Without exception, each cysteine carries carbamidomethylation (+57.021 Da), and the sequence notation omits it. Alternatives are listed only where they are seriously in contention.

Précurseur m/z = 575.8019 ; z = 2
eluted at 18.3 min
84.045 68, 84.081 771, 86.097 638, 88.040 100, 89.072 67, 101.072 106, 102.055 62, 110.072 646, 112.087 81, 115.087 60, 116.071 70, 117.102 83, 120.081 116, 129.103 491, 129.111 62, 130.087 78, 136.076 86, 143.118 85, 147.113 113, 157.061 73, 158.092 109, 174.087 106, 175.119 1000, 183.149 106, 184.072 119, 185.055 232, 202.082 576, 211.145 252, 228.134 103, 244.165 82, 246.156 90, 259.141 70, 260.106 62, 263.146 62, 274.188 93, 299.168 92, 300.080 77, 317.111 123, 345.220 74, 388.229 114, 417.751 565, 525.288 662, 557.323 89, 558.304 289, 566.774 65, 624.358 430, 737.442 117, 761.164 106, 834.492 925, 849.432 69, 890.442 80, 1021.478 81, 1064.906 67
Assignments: 175.119 y1 +R, 274.188 y2 +V, 388.229 y3 +N, 525.288 y4 +H, 624.358 y5 +V, 737.442 y6 +L, 834.492 y7 +P, 417.751 y7++, 202.082 b2 +NS, 317.111 b3 +D, 158.092 y1-NH3, 184.072 b2-H2O, 185.055 b2-NH3, 300.080 b3-NH3, 174.087 a2, 183.149 int PL-CO, 211.145 int PL, 86.097 L/I immonium, 88.040 D immonium, 110.072 H immonium, 112.087 R-NH3 immonium
Interpretation: NSDPLVHNVR
Confidence: 99%
Lower-ranked matches: n/a
Formula: C48H79N17O16 | Calculated mass: 1149.5891 Da | Explained intensity: 65% | Species: Myxococcus xanthus | Neutral mass: 1149.589 Da | Order taken from the database: N1-S2

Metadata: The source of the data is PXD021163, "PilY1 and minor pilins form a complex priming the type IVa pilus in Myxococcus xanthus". Species sampled: Myxococcus xanthus DK 1622. Sample conditions: strain: DK1622 derivative. Digestion enzyme: trypsin. Recorded on Q Exactive.